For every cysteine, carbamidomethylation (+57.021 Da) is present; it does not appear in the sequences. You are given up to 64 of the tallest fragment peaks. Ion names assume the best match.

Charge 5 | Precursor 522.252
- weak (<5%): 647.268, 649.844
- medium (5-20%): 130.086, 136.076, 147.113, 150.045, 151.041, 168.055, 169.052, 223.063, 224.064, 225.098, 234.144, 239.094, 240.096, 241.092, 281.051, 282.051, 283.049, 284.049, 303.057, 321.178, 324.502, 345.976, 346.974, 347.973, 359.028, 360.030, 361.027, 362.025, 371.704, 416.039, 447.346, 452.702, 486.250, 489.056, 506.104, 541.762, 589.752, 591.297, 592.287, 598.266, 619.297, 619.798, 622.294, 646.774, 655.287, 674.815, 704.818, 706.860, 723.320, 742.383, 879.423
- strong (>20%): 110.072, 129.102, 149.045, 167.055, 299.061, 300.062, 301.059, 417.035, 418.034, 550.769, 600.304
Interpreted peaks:
600.30: y10^2+
550.77: y9^2+
129.10: y1-H2O
110.07: imm(H)
655.29: b11^2+
452.70: b8^2+
486.25: y8^2+
646.77: b11-NH3^2+
147.11: y1
136.08: imm(Y)
591.30: y10-H2O^2+
130.09: y1-NH3
541.76: y9-H2O^2+
321.18: y3
234.14: y2
704.82: b12^2+
324.50: y8^3+
598.27: b10^2+
706.86: y12^2+
589.75: b10-NH3^2+
649.84: y11^2+
Proposed sequence: N[Deamidated]SHQNKGHYQNVVEVREEHSSK
Chance of being right: 40%
Close rivals: NSHQN[Deamidated]KGHYQNVVEVREEHSSK [30%]; NSHQ[Deamidated]NKGHYQNVVEVREEHSSK [15%]
The doubt is over which residue is modified.
Protein match: Semenogelin-1 (SEMG1, P04279)
Position in protein: 212-233
Organism: Homo sapiens

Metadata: Sample organism: Homo sapiens. Sample details: material: ejaculated spermatozoa. Proteolytic enzyme: trypsin. Tandem mass spectra were obtained by HCD.